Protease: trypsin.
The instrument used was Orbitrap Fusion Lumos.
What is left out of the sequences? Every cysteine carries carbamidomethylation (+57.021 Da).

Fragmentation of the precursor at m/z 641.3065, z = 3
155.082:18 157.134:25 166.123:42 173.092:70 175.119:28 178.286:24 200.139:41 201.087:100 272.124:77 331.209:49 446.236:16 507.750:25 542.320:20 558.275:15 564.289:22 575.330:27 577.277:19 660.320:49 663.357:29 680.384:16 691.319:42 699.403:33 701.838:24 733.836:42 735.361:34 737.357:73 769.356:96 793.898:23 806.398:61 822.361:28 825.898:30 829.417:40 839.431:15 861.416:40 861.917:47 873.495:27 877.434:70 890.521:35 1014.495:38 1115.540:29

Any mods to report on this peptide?
Yes, the peptide has oxidation on M6.

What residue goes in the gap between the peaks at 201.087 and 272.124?
A gap of 71.037 fits alanine (A), residue mass 71.037.

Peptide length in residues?
Peptide length = 18 residues.

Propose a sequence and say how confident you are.
AEALAM[+15.9949]GFTHAACGPFVR
ID confidence: 99%
Next best: n/a

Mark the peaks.
175.119: y1, 575.330: y5, 735.361: y6, 806.398: y7, 877.434: y8, 1014.495: y9, 507.750: y9(2+), 1115.540: y10, 558.275: y10(2+), 660.320: y12(2+), 733.836: y13(2+), 769.356: y14(2+), 825.898: y15(2+), 861.416: y16(2+), 201.087: b2, 272.124: b3, 701.838: y13-64(2+), 737.357: y14-64(2+), 793.898: y15-64(2+), 829.417: y16-64(2+), 173.092: a2, 155.082: internal GP, 861.917: y16(2+) isotope